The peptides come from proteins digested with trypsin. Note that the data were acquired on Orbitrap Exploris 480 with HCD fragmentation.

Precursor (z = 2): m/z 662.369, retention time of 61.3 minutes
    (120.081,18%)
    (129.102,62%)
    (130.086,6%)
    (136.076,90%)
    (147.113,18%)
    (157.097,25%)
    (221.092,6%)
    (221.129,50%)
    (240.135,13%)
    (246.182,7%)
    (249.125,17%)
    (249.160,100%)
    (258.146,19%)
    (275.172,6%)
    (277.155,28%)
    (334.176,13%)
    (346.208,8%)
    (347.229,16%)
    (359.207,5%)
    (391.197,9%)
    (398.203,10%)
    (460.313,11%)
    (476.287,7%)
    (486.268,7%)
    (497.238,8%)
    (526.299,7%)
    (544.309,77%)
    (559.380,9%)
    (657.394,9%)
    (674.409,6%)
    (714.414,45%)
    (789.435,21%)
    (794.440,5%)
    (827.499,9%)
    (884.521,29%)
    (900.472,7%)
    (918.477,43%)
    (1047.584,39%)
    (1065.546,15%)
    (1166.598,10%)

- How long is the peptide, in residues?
  Length: 12 residues.

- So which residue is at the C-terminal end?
  Lysine (K).

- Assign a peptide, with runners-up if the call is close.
  YIYGIGLPTAQK
Conf.: 99%

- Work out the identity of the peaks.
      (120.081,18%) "unassigned"
    (129.102,62%) "y1-H2O"
    (130.086,6%) "y1-NH3"
    (136.076,90%) "immonium Y"
    (147.113,18%) "y1"
    (157.097,25%) "unassigned"
    (221.092,6%) "YG internal"
    (221.129,50%) "unassigned"
    (240.135,13%) "unassigned"
    (246.182,7%) "unassigned"
    (249.125,17%) "unassigned"
    (249.160,100%) "a2"
    (258.146,19%) "y2-NH3"
    (275.172,6%) "y2"
    (277.155,28%) "b2"
    (334.176,13%) "IYG internal"
    (346.208,8%) "y3"
    (347.229,16%) "unassigned"
    (359.207,5%) "unassigned"
    (391.197,9%) "YGIG internal"
    (398.203,10%) "PTAQ internal"
    (460.313,11%) "unassigned"
    (476.287,7%) "unassigned"
    (486.268,7%) "unassigned"
    (497.238,8%) "b4"
    (526.299,7%) "y5-H2O"
    (544.309,77%) "y5"
    (559.380,9%) "unassigned"
    (657.394,9%) "y6"
    (674.409,6%) "unassigned"
    (714.414,45%) "y7"
    (789.435,21%) "unassigned"
    (794.440,5%) "unassigned"
    (827.499,9%) "y8"
    (884.521,29%) "y9"
    (900.472,7%) "unassigned"
    (918.477,43%) "unassigned"
    (1047.584,39%) "y10"
    (1065.546,15%) "unassigned"
    (1166.598,10%) "unassigned"

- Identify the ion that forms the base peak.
  The peak at m/z 249.160 is a2: the first 2 residues (YI), charge 1+, minus CO.

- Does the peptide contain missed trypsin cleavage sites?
  None were missed.

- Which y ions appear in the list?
  y1, y2, y3, y5, y6, y7, y8, y9 and y10.